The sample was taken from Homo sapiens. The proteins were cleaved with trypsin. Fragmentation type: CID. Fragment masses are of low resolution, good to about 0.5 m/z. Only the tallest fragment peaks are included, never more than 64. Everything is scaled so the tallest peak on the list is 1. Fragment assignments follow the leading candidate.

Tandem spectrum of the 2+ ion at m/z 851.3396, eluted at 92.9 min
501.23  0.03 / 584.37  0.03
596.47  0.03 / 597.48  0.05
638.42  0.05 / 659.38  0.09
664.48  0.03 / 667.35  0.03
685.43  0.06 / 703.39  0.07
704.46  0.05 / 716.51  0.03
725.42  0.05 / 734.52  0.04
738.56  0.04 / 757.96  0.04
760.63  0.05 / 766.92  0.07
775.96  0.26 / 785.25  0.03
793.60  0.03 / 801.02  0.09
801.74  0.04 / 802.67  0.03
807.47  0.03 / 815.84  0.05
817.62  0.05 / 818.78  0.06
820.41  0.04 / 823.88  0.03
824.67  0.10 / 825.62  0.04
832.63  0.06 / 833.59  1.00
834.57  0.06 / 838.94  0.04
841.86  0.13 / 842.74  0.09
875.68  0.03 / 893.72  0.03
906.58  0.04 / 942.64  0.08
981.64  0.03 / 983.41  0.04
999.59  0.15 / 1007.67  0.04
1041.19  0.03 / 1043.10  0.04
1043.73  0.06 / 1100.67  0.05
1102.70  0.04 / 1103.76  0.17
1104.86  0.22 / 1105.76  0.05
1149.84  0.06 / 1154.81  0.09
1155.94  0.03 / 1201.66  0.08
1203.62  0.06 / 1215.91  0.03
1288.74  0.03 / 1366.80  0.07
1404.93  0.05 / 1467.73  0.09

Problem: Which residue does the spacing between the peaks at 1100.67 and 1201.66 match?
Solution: The match is threonine (T): gap 100.99, residue mass 101.05.

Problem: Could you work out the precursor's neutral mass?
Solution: M = (m/z − 1.00728) × 2 = 1700.665 Da.

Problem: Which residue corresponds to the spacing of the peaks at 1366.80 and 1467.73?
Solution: The two peaks differ by 100.93; this matches threonine (T), residue mass 101.05.

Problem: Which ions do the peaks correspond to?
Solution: y8+ 999.59 | y5+ 659.38 | b13+ 1467.73 | y7+ 942.64 | y10+ 1201.66 | b7+ 703.39 | b12+ 1366.80 | b11+ 1203.62 | b10+ 1043.73 | b7-H2O+ 685.43 | y9+ 1100.67 | y11+ 1288.74 | b6-H2O+ 584.37

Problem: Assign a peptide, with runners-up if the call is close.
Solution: NPDSSTTGPWC(cam)YTTD [99%]